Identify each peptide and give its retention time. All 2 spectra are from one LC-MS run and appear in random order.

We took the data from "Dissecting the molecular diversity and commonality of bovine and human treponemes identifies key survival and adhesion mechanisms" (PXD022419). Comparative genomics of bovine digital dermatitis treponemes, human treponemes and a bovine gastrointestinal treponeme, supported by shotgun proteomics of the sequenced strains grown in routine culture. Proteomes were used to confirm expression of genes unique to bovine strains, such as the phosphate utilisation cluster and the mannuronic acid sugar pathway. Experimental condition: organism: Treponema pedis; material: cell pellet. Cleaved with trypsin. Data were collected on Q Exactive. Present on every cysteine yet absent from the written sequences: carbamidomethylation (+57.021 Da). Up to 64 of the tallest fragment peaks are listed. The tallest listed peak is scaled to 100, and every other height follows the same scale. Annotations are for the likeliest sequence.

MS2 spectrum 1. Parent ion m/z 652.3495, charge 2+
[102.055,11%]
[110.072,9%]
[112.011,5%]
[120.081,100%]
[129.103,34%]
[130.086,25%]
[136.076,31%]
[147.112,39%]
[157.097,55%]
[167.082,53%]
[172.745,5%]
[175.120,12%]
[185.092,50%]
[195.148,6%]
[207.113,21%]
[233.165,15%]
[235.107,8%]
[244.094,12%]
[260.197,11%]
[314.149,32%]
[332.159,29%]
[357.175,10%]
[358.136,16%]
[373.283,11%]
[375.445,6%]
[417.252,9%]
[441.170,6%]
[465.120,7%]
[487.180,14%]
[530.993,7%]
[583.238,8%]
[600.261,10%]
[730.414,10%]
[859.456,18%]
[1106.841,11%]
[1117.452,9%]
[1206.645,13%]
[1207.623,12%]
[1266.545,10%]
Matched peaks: 102.055: immonium E, 120.081: immonium F, 129.103: y1-H2O, 130.086: y1-NH3, 147.112: y1, 157.097: a2, 167.082: b2-H2O, 185.092: b2, 207.113: int. SF-CO, 235.107: int. SF, 244.094: int. EN, 260.197: y2, 314.149: b3-H2O, 332.159: b3, 358.136: int. ENN, 373.283: y3, 487.180: int. ENNE, 730.414: y6, 859.456: y7, 1206.645: y10
Assignment: PSFIENNELLK - high
Recorded at 46.7 min

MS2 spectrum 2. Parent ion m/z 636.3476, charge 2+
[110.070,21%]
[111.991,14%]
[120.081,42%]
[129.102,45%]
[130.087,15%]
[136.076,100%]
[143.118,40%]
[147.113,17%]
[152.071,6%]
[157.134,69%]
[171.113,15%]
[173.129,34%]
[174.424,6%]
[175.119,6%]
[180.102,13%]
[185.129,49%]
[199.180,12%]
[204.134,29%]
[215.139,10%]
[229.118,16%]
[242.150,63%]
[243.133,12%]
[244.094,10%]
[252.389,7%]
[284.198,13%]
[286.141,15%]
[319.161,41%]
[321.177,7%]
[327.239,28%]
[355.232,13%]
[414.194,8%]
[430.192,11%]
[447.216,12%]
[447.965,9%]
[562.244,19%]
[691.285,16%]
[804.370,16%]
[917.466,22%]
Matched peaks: 129.102: y1-H2O, 130.087: y1-NH3, 143.118: int. LG-CO, 147.113: y1, 157.134: a2, 171.113: int. LG, 185.129: b2, 204.134: y2, 215.139: int. LE-CO, 242.150: b3, 243.133: int. LE, 244.094: int. DQ, 284.198: int. LGI, 319.161: y3, 327.239: a4, 355.232: b4, 430.192: y4-NH3, 447.216: y4, 562.244: y5, 691.285: y6, 804.370: y7, 917.466: y8
Assignment: ALGIILEDQN(+0.98)GK - high
Recorded at 47.7 min